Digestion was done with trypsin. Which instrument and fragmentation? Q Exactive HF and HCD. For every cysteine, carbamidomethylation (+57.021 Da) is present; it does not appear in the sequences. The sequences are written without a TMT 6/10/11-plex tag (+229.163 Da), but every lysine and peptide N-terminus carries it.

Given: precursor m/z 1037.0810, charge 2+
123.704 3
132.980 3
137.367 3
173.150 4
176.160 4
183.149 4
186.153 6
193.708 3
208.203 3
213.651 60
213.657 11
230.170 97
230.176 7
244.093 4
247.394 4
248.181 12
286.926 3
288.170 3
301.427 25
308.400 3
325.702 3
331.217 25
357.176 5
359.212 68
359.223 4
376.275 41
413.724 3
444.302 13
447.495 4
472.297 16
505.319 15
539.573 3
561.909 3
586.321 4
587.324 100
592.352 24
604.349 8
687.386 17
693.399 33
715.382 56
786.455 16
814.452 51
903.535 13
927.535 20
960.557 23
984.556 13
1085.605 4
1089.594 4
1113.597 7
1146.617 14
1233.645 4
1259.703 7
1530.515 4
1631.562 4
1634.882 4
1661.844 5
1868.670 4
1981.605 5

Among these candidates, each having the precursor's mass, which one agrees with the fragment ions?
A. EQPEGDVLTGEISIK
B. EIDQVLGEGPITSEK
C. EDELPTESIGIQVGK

The peptide is EIDQVLGEGPITSEK (B). Ion types: b and y; matched: 2 for A, 17 for B and 2 for C.

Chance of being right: 99%
Fragment assignments:
mz,ion
376.28,y(1)+ +K
505.32,y(2)+ +E
592.35,y(3)+ +S
693.40,y(4)+ +T
903.54,y(6)+ +PI
960.56,y(7)+ +G
1089.59,y(8)+ +E
1146.62,y(9)+ +G
1259.70,y(10)+ +L
359.21,b(1)+ +E
472.30,b(2)+ +I
587.32,b(3)+ +D
715.38,b(4)+ +Q
814.45,b(5)+ +V
927.54,b(6)+ +L
984.56,b(7)+ +G
1113.60,b(8)+ +E
331.22,a(1)+
444.30,a(2)+
687.39,a(4)+
786.46,a(5)+
1085.61,a(8)+
244.09,internal DQ
357.18,internal IDQ
230.17,cleaved tag